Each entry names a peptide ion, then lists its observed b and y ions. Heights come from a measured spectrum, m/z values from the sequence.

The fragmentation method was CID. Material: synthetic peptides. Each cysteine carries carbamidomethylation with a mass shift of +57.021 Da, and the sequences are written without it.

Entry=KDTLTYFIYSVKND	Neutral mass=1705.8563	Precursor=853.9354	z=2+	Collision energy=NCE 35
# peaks
244.13=3 [b2]|248.09=2 [y2]|345.18=5 [b3]
376.18=28 [y3]|435.22=1 [b7++]|458.26=13 [b4]
475.25=8 [y4]|491.77=2 [b8++]|493.25=4 [y8++]
559.31=9 [b5]|562.28=26 [y5]|573.30=7 [b9++]
625.31=3 [y10++]|666.35=7 [b11++]|681.85=9 [y11++]
722.37=34 [b6]|725.35=48 [y6]|730.40=18 [b12++]
732.37=7 [y12++]|787.42=100 [b13++]|838.43=26 [y7]
869.44=19 [b7]|982.52=56 [b8]|985.50=33 [y8]
1145.59=45 [b9]|1148.56=29 [y9]|1232.62=25 [b10]
1249.61=31 [y10]|1331.69=59 [b11]|1362.69=5 [y11]
1459.78=11 [b12]|1463.74=11 [y12]|1578.77=19 [y13]
//

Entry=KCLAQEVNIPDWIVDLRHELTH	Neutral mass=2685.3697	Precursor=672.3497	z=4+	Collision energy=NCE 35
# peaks
237.13=1 [b4++]|257.12=1 [y2]|264.81=1 [y6+++]
289.13=1 [b2]|301.16=1 [b5++]|318.66=1 [y5++]
365.68=2 [b6++]|370.21=1 [y3]|402.22=1 [b3]
415.22=4 [b7++]|453.25=4 [y7++]|472.24=6 [b8++]
473.25=5 [b4]|473.59=5 [y11+++]|499.25=1 [y4]
510.76=1 [y8++]|528.78=19 [b9++]|544.28=24 [y13+++]
560.30=1 [y9++]|577.31=1 [b10++]|581.98=4 [y14+++]
601.31=4 [b5]|616.84=2 [y10++]|619.99=2 [y15+++]
636.31=2 [y5]|653.01=4 [y16+++]|684.36=1 [b17+++]
709.88=2 [y11++]|727.86=1 [b12++]|730.05=10 [b18+++]
730.36=10 [b6]|738.71=1 [y18+++]|762.39=1 [y19+++]
767.39=3 [y12++]|792.41=1 [y6]|815.92=100 [y13++]
829.42=3 [b7]|833.93=1 [b14++]|844.44=1 [b21+++]
853.43=3 [y21+++]|872.46=8 [y14++]|891.45=1 [b15++]
905.50=1 [y7]|929.48=44 [y15++]|943.47=7 [b8]
947.99=1 [b16++]|979.02=2 [y16++]|1020.52=1 [y8]
1026.04=1 [b17++]|1043.54=2 [y17++]|1056.55=6 [b9]
1094.57=1 [b18++]|1199.63=1 [y20++]|1215.63=1 [b20++]
1630.83=1 [y13]
//

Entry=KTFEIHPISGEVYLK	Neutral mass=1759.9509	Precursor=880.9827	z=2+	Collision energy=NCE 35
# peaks
260.20=1 [y2]|377.22=1 [b3]|398.22=1 [y7++]
423.26=6 [y3]|427.23=1 [b7++]|483.77=1 [b8++]
503.28=1 [y9++]|506.26=3 [b4]|522.33=7 [y4]
527.29=3 [b9++]|571.81=2 [y10++]|619.34=15 [b5]
620.32=7 [b11++]|628.36=5 [y11++]|651.37=1 [y5]
669.86=8 [b12++]|692.88=2 [y12++]|708.39=4 [y6]
751.39=15 [b13++]|756.40=57 [b6]|766.41=13 [y13++]
795.42=11 [y7]|807.93=32 [b14++]|816.94=28 [y14++]
853.46=2 [b7]|908.51=4 [y8]|966.54=7 [b8]
1005.56=100 [y9]|1053.57=3 [b9]|1110.59=1 [b10]
1142.62=49 [y10]|1239.64=8 [b11]|1255.70=12 [y11]
1338.71=10 [b12]|1384.75=3 [y12]|1501.77=8 [b13]
1531.82=3 [y13]|1614.85=6 [b14]|1632.86=1 [y14]
//

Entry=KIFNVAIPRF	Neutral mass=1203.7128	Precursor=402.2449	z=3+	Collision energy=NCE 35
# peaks
166.09=1 [y1]|195.13=1 [b3++]|210.12=7 [y3++]
242.19=1 [b2]|252.15=1 [b4++]|266.67=4 [y4++]
301.69=7 [b5++]|302.18=6 [y5++]|322.19=1 [y2]
337.21=36 [b6++]|351.72=1 [y6++]|389.25=1 [b3]
393.75=76 [b7++]|408.74=1 [y7++]|419.24=100 [y3]
442.27=1 [b8++]|482.27=1 [y8++]|503.30=9 [b4]
520.32=1 [b9++]|532.32=41 [y4]|538.82=1 [y9++]
602.37=18 [b5]|603.36=25 [y5]|673.40=39 [b6]
702.43=1 [y6]|786.49=3 [b7]
//

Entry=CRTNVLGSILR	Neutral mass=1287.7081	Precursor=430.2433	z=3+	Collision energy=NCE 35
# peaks
144.61=1 [y2++]|159.07=1 [b2++]|175.12=1 [y1]
201.15=1 [y3++]|266.62=1 [b4++]|273.17=1 [y5++]
288.20=3 [y2]|316.15=10 [b5++]|317.14=1 [b2]
329.72=5 [y6++]|372.69=30 [b6++]|379.25=1 [y7++]
401.21=7 [b7++]|401.29=7 [y3]|418.19=4 [b3]
436.27=1 [y8++]|444.72=2 [b8++]|488.32=3 [y4]
501.26=3 [b9++]|532.23=100 [b4]|545.34=28 [y5]
557.81=1 [b10++]|564.85=1 [y10++]|631.30=16 [b5]
658.42=4 [y6]|744.38=1 [b6]|757.49=1 [y7]
801.40=1 [b7]|871.54=1 [y8]|888.44=1 [b8]
1001.52=1 [b9]
//

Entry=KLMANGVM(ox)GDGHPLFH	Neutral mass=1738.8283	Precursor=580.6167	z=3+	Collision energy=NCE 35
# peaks
187.12=1 [b3++]|242.19=5 [b2]|257.14=3 [y4++]
279.66=1 [b5++]|303.15=5 [y2]|308.17=4 [b6++]
354.18=18 [y6++]|373.23=3 [b3]|416.23=3 [y3]
431.22=3 [b8++]|440.21=8 [y8++]|444.26=5 [b4]
513.28=49 [y4]|513.73=49 [y9++]|517.24=5 [b10++]
558.31=11 [b5]|563.26=39 [y10++]|591.77=7 [y11++]
614.28=20 [b12++]|615.33=9 [b6]|648.79=13 [y12++]
650.34=5 [y5]|684.31=17 [y13++]|707.36=9 [y6]
714.40=14 [b7]|719.35=17 [b14++]|749.83=45 [y14++]
792.89=67 [b15++]|806.37=100 [y15++]|822.39=2 [y7]
861.43=3 [b8]|879.41=14 [y8]|918.45=2 [b9]
1026.45=8 [y9]|1033.48=12 [b10]|1090.50=2 [b11]
1125.51=1 [y10]|1182.54=1 [y11]|1227.56=1 [b12]
1296.58=1 [y12]|1324.61=1 [b13]
//

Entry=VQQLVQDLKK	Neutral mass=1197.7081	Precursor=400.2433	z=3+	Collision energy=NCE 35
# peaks
138.11=1 [y2++]|147.11=3 [y1]|194.65=5 [y3++]
228.13=25 [b2]|252.16=1 [y4++]|275.21=1 [y2]
316.19=5 [y5++]|356.19=5 [b3]|365.73=7 [y6++]
388.29=9 [y3]|422.27=11 [y7++]|469.28=14 [b4]
486.30=100 [y8++]|503.32=8 [y4]|526.81=1 [b9++]
550.33=41 [y9++]|568.35=4 [b5]|631.38=13 [y5]
696.40=1 [b6]|730.45=3 [y6]|811.43=1 [b7]
843.53=1 [y7]|924.51=1 [b8]
//

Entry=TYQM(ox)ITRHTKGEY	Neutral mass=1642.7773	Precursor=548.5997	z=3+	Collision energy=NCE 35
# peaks
182.08=3 [y1]|265.12=12 [b2]|311.12=1 [y2]
367.68=1 [y6++]|368.15=1 [y3]|393.18=2 [b3]
445.73=4 [y7++]|455.73=3 [b7++]|496.24=13 [y4]
496.25=13 [y8++]|524.26=3 [b8++]|540.21=1 [b4]
552.79=1 [y9++]|574.78=1 [b9++]|597.29=4 [y5]
626.31=21 [y10++]|638.83=3 [b10++]|653.30=1 [b5]
667.34=3 [b11++]|690.34=100 [y11++]|731.86=27 [b12++]
734.35=6 [y6]|754.34=2 [b6]|771.87=17 [y12++]
890.45=1 [y7]|910.45=1 [b7]|991.50=1 [y8]
1047.50=1 [b8]|1104.58=1 [y9]|1148.55=1 [b9]
//